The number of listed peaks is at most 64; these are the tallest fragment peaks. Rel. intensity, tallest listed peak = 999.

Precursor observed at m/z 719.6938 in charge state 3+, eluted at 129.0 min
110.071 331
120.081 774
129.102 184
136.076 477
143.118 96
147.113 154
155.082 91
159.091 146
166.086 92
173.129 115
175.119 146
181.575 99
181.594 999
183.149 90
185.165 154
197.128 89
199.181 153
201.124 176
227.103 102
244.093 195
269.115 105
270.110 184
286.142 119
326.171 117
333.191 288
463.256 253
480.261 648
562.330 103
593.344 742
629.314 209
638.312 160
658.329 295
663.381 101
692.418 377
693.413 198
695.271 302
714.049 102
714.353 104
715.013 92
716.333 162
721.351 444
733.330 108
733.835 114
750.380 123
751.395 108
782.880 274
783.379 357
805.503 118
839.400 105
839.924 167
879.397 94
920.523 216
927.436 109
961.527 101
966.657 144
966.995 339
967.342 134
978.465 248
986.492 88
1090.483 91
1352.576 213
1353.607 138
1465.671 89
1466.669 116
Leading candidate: ILGDMQPGDYFDLVLFGTR
Conf.: 0.99
Other possibilities: -
Modifications: none | Chemical formula: C99H149N23O29S | Calculated monoisotopic mass: 2156.0612 Da | Intensity explained: 42% | Bond coverage: 10 of 18 | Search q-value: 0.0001 | Protein match: Inter-alpha-trypsin inhibitor heavy chain H1 (ITIH1, P19827) | Organism: Homo sapiens | Neutral mass: 2156.060 Da | Order not fixed by the main ion series: I1-Q6, P7-D9, G17-T18
Peak annotations:
110.071 331 none
120.081 774 F immonium
129.102 184 none
136.076 477 Y immonium
143.118 96 none
147.113 154 none
155.082 91 none
159.091 146 none
166.086 92 none
173.129 115 none
175.119 146 y1
181.575 99 none
181.594 999 none
183.149 90 none
185.165 154 none
197.128 89 none
199.181 153 a2
201.124 176 none
227.103 102 none
244.093 195 none
269.115 105 none
270.110 184 internal PGD
286.142 119 internal LGD
326.171 117 none
333.191 288 y3
463.256 253 none
480.261 648 y4
562.330 103 none
593.344 742 y5
629.314 209 none
638.312 160 none
658.329 295 b6
663.381 101 none
692.418 377 y6
693.413 198 none
695.271 302 internal PGDYFD
714.049 102 none
714.353 104 none
715.013 92 none
716.333 162 none
721.351 444 none
733.330 108 none
733.835 114 none
750.380 123 y13++
751.395 108 none
782.880 274 none
783.379 357 none
805.503 118 y7
839.400 105 none
839.924 167 none
879.397 94 none
920.523 216 y8
927.436 109 b9
961.527 101 none
966.657 144 none
966.995 339 none
967.342 134 none
978.465 248 none
986.492 88 none
1090.483 91 b10
1352.576 213 b12
1353.607 138 none
1465.671 89 b13
1466.669 116 b13 isotope

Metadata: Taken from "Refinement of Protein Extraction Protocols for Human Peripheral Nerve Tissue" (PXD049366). Sample organism: Homo sapiens. Conditions of this sample: material: sural nerve tissue, fresh frozen; extract: RIPA buffer then 8 M urea, Bullet Blender; dose: 10000 µg tissue. For digestion, trypsin was used. How were the spectra acquired? On Orbitrap Eclipse, using HCD.